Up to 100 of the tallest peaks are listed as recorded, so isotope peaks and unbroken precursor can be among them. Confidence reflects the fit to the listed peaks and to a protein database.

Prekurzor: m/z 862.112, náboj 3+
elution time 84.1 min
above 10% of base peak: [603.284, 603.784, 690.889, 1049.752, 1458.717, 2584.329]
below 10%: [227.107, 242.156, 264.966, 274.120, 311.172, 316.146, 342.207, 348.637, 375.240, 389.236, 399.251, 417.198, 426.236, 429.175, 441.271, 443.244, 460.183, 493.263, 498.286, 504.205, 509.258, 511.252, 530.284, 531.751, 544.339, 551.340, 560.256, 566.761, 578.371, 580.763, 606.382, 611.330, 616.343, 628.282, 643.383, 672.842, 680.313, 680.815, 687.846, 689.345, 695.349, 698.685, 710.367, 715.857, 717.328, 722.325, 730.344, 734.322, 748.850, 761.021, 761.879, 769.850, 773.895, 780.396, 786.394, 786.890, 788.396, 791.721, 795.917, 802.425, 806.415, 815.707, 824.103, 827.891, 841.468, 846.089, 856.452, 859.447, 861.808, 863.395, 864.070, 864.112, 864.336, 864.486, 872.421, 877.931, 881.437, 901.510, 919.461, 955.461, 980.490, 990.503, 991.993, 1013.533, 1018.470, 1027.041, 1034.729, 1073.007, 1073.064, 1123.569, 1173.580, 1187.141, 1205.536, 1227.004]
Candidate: DLLVHWC[Carbamidomethyl]HGSPGVIYMLIQAFK (prob. 90%)
PTMs: carbamidomethylation on C7
Chemical formula: C121H182N30O29S2
Matched intensity: 30%
Cleavages seen: 6 of 21
Ions assigned:
ion	m/z
b3	342.207
b4	441.271
b10++	603.284
b12++	680.313
b12++ M+1	680.815
b14++	786.394
b14++ M+1	786.890
prec-NH3+++	856.452
y8	1013.533
b10	1205.536
b13	1458.717
prec	2584.329

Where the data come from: Conditions of this sample: extract: PBS wash with protease inhibitors. enzyme=trypsin. The instrument used was timsTOF Pro.